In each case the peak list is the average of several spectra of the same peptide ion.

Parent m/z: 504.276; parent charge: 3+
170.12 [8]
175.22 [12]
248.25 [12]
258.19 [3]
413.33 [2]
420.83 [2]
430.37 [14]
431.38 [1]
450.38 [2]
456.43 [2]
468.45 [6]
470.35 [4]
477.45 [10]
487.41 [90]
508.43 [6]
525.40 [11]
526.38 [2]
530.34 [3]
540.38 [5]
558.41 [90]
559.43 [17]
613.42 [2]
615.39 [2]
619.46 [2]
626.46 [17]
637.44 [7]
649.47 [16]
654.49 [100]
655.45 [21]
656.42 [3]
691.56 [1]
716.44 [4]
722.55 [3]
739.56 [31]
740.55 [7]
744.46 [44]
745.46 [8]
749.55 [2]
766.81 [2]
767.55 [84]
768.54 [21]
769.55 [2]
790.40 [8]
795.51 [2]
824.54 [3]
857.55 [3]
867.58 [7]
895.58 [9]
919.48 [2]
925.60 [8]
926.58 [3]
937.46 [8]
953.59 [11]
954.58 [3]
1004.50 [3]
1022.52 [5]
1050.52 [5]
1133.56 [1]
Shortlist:
* RIPTGELWAGSPAR (secure)
Mods: none | Chemical formula: C67H107N21O19 | Matched intensity: 78% | Bond coverage: 7 of 13
Ion assignments:
170.12 [8] <unassigned>
175.22 [12] <y1>
248.25 [12] <unassigned>
258.19 [3] <unassigned>
413.33 [2] <y4-17>
420.83 [2] <unassigned>
430.37 [14] <y4>
431.38 [1] <y4+i>
450.38 [2] <b4-18>
456.43 [2] <unassigned>
468.45 [6] <unassigned>
470.35 [4] <y5-17>
477.45 [10] <b8(2+)>
487.41 [90] <y5>
508.43 [6] <b5-17>
525.40 [11] <b5>
526.38 [2] <b5+i>
530.34 [3] <unassigned>
540.38 [5] <y6-18>
558.41 [90] <y6>
559.43 [17] <y6+i>
613.42 [2] <unassigned>
615.39 [2] <unassigned>
619.46 [2] <unassigned>
626.46 [17] <a6>
637.44 [7] <b6-17>
649.47 [16] <unassigned>
654.49 [100] <b6>
655.45 [21] <b6+i>
656.42 [3] <unassigned>
691.56 [1] <unassigned>
716.44 [4] <unassigned>
722.55 [3] <unassigned>
739.56 [31] <unassigned>
740.55 [7] <unassigned>
744.46 [44] <y7>
745.46 [8] <y7+i>
749.55 [2] <b7-18>
766.81 [2] <unassigned>
767.55 [84] <b7>
768.54 [21] <b7+i>
769.55 [2] <unassigned>
790.40 [8] <unassigned>
795.51 [2] <unassigned>
824.54 [3] <unassigned>
857.55 [3] <y8>
867.58 [7] <unassigned>
895.58 [9] <unassigned>
919.48 [2] <unassigned>
925.60 [8] <a8>
926.58 [3] <unassigned>
937.46 [8] <unassigned>
953.59 [11] <b8>
954.58 [3] <b8+i>
1004.50 [3] <unassigned>
1022.52 [5] <unassigned>
1050.52 [5] <unassigned>
1133.56 [1] <unassigned>

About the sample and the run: The sample was obtained from Zea mays. MS2 fragmentation method: HCD. Expect fragment mass errors of up to 0.5 m/z.